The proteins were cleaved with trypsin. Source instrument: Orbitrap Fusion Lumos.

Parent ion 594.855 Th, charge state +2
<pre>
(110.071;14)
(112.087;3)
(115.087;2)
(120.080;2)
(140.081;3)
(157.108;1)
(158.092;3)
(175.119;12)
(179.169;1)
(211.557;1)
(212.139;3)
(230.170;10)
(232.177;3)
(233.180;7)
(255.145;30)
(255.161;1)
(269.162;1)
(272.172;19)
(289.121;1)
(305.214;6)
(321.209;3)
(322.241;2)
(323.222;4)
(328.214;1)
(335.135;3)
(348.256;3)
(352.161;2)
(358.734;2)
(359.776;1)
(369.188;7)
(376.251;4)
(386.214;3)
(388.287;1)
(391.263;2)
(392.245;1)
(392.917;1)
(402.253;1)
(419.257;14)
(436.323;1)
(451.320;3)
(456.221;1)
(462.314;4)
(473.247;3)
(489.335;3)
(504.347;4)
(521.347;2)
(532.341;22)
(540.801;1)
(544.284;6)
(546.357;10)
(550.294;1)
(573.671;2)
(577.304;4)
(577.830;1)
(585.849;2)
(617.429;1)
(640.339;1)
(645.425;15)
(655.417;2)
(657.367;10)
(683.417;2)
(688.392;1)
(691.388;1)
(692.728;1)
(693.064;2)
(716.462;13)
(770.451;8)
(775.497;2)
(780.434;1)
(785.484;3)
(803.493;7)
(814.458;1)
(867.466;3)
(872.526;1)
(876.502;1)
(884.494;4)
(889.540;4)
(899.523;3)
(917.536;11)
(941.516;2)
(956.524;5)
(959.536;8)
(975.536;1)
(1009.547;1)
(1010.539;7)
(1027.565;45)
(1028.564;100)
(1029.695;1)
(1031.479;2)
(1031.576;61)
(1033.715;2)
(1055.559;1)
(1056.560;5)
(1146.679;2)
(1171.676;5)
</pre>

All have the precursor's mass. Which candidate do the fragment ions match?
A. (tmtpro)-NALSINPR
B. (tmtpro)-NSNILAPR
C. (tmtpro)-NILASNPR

(tmtpro)-NILASNPR, option C.

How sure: almost certain, 99%
Assigned peaks:
175.119	y1
272.172	y2
386.214	y3
473.247	y4
544.284	y5
657.367	y6
770.451	y7
419.257	b1
532.341	b2
645.425	b3
716.462	b4
803.493	b5
917.536	b6
157.108	y1-H2O
158.092	y1-NH3
255.145	y2-NH3
369.188	y3-NH3
456.221	y4-NH3
640.339	y6-NH3
785.484	b5-H2O
899.523	b6-H2O
391.263	a1
504.347	a2
617.429	a3
775.497	a5
889.540	a6
585.849	p-H2O^2+
112.087	imm. R-NH3
305.214	whole tag